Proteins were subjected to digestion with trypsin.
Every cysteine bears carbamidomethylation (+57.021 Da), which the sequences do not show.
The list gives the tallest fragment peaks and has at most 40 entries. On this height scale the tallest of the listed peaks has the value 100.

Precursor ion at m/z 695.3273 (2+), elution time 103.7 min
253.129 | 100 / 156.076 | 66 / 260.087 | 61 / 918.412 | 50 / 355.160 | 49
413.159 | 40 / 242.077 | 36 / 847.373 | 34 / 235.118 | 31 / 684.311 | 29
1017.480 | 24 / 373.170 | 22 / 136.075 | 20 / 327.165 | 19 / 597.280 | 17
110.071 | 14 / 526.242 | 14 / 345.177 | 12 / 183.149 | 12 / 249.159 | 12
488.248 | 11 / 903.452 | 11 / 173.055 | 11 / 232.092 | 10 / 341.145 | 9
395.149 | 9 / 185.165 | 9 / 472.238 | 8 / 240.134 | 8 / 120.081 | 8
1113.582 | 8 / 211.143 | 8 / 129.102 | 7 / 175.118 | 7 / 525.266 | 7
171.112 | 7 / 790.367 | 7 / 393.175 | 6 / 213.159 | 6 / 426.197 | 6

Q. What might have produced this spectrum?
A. DGSIVAYSAICPH, 0.99

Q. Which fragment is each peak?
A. 156.08 = y1, 253.13 = y2, 413.16 = y3, 526.24 = y4, 597.28 = y5, 684.31 = y6, 847.37 = y7, 918.41 = y8, 1017.48 = y9, 173.06 = b2, 260.09 = b3, 373.17 = b4, 472.24 = b5, 235.12 = y2-18, 395.15 = y3-18, 242.08 = b3-18, 355.16 = b4-18, 525.27 = b6-18, 232.09 = a3, 345.18 = a4, 171.11 = internal VA, 185.17 = internal IV-28, 213.16 = internal IV, 393.18 = internal AYSA, 110.07 = immonium H, 136.08 = immonium Y

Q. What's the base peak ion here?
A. The peak at m/z 253.129 comes from y2, that is, the last 2 residues (PH), charge 1+.

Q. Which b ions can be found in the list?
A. b2, b3, b4 and b5.

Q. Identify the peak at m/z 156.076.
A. At m/z 156.076: y1, corresponding to the last residue (H), charge 1+.

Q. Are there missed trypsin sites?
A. Missed cleavages: none.